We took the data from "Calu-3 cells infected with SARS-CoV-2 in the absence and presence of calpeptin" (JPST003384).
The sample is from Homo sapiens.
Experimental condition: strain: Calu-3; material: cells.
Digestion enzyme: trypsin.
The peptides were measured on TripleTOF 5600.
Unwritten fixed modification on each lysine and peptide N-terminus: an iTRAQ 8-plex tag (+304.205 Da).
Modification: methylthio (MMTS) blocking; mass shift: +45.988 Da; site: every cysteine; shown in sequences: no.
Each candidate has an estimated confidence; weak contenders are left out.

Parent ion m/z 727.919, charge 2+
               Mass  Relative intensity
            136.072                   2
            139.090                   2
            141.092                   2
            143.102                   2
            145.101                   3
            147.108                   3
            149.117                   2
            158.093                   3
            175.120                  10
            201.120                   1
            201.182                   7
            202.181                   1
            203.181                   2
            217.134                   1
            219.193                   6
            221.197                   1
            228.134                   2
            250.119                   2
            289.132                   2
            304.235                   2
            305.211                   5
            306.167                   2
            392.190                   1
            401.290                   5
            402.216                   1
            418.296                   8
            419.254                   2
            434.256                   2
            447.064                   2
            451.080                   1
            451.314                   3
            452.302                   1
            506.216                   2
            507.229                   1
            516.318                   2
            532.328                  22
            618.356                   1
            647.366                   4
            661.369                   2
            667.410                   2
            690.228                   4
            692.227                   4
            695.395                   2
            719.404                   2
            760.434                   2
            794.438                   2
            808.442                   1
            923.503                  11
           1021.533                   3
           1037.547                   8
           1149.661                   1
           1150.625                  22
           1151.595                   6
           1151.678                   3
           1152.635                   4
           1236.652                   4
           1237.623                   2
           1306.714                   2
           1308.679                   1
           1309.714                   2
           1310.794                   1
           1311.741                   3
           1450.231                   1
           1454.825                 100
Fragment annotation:
175.120 y1 +R
532.328 y4 +ILM
647.366 y5 +D
760.434 y6 +L
1037.547 y8 +NY
418.296 b1 +L
695.395 b3 +NY
923.503 b5 +LD
1149.661 b7 +IL
158.093 y1-NH3
289.132 y2-NH3
402.216 y3-NH3
667.410 a3
719.404 precursor-NH3 2+
1454.825 precursor
305.211 tag ion
Interpretation: LNYLDILMR
Reliability: confident
Molecular formula: C59[13C]7H111N16[15N]O17S
Theoretical neutral mass: 1453.8270 Da
Bonds covered: 6 of 8
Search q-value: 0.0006
Protein's organism: Homo sapiens
Residues whose order the peaks leave open: N2-Y3